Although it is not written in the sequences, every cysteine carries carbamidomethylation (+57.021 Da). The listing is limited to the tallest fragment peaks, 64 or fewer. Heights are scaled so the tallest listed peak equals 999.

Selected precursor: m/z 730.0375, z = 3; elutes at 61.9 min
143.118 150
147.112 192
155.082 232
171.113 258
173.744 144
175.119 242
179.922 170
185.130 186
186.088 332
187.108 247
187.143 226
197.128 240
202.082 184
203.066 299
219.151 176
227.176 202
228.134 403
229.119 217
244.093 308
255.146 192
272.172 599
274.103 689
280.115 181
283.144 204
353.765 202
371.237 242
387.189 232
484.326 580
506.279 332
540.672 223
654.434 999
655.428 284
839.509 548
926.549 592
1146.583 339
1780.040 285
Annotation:
175.119,y1 +R
272.172,y2 +P
371.237,y3 +V
484.326,y4 +I
654.434,y6 +GL
839.509,y8 +NA
926.549,y9 +S
203.066,b2 +SD
274.103,b3 +A
387.189,b4 +I
255.146,y2-NH3
143.118,internal GL-CO
171.113,internal GL
185.130,internal AI
186.088,internal AN
197.128,internal VP
202.082,internal SN
227.176,internal LI
244.093,internal GDA
Top hit: SDAIANAQTGDAFSNAGLIVPR (strong, 90%)
PTMs: none
Elemental formula: C93H150N28O33
Calculated monoisotopic mass: 2187.0920 Da
Precursor mass error: -0.6 ppm
Explained intensity: 64%
Bonds covered: 10 of 21
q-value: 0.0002
Protein: Sulfite reductase [NADPH] subunit beta (MMYC01_205688, A0A175W523)
Neutral mass: 2187.091 Da
Order taken from the database: S1-D2, A5-F13, N15-A16, G17-L18

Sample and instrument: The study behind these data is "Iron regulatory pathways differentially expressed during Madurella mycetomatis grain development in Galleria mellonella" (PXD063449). Sample origin: Madurella mycetomatis. Recorded for this sample: strain: MM55; material: mycelia; treatment: iron limitation; time: 7 days; medium: iron-deplete yeast nitrogen base with glucose and glutamine, pH 6.5; extract: SDS lysate, FASP tryptic digest. Digestion enzyme: trypsin. Instrument: Q Exactive (fragmentation by HCD).